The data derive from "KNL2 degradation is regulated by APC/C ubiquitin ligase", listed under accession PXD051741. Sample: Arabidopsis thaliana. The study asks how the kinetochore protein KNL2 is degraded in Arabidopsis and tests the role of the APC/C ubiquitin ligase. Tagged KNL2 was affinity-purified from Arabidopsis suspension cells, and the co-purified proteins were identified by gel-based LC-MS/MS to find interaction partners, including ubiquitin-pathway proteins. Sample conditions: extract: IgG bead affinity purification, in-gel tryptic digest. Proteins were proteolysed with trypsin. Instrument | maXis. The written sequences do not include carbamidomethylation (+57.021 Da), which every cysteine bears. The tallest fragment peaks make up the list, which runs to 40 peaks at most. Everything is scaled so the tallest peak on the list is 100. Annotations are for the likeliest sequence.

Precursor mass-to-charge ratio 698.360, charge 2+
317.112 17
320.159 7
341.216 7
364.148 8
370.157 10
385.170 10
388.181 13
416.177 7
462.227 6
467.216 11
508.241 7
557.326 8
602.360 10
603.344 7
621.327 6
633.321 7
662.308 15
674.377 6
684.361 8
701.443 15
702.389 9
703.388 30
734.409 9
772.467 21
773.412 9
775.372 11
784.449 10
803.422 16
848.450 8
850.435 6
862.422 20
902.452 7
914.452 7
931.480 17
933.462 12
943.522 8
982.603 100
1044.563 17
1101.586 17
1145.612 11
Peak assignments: 508.241 (y4+), 621.327 (y5+), 734.409 (y6+), 848.450 (y7+), 364.148 (b3+), 662.308 (b6+), 557.326 (y5-CH4SO+), 784.449 (y7-CH4SO+), 943.522 (y8-H2O+)
Best candidate: FTDALNLIDVM(+15.99)K, 0.90
Modifications: oxidation on M11
Formula: C62H102N14O20S
Cleavages seen: 5 of 11
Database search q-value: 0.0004
Neutral mass: 1394.705 Da
Order not fixed by the main ion series: F1-D3, A4-L5, D9-K12